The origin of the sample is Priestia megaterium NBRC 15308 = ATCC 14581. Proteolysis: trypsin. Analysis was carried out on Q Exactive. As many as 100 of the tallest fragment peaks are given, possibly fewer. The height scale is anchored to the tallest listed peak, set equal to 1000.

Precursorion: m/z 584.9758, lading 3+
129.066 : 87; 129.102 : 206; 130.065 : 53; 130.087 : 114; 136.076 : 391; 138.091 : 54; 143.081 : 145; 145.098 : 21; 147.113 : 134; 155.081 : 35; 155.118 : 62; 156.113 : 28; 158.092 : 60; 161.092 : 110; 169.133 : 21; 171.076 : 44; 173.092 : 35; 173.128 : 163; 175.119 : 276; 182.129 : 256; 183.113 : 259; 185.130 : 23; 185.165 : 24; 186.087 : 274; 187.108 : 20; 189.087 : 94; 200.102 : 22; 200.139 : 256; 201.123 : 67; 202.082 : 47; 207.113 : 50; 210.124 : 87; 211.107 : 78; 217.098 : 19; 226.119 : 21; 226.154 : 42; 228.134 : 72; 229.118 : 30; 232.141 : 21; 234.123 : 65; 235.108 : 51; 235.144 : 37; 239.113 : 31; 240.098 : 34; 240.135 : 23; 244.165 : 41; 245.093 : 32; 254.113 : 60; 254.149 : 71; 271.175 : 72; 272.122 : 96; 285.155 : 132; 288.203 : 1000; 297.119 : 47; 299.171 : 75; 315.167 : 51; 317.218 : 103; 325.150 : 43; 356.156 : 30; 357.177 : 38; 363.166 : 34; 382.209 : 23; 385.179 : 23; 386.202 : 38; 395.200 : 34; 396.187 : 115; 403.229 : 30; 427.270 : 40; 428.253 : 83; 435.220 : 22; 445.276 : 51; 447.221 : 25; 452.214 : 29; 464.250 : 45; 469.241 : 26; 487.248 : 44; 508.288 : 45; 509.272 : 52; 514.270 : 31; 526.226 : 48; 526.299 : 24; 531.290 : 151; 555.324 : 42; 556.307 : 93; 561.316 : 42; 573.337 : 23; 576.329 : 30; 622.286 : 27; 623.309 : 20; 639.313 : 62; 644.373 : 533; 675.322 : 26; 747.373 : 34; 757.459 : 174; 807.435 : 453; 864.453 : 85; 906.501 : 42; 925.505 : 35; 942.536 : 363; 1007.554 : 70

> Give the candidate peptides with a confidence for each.
STTASNLATVYAQQGLK
Assignment confidence: almost certain, 99%

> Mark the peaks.
147.113 → y1 +K
317.218 → y3 +GL
445.276 → y4 +Q
573.337 → y5 +Q
644.373 → y6 +A
807.435 → y7 +Y
906.501 → y8 +V
1007.554 → y9 +T
189.087 → b2 +ST
129.102 → y1-H2O
130.087 → y1-NH3
428.253 → y4-NH3
556.307 → y5-NH3
171.076 → b2-H2O
272.122 → b3-H2O
161.092 → a2
299.171 → NLA internal
315.167 → SNL internal
363.166 → YAQ internal
386.202 → ASNL internal
435.220 → ATVY internal
136.076 → immonium Y
Looks chimeric with: QVGQLIQDLR (2+, m/z 585.34): y1 175.119, b2 228.134, b3 285.155, y2 288.203, y3 403.229, b5 526.299, y4 531.290, y6 757.459, y8 942.536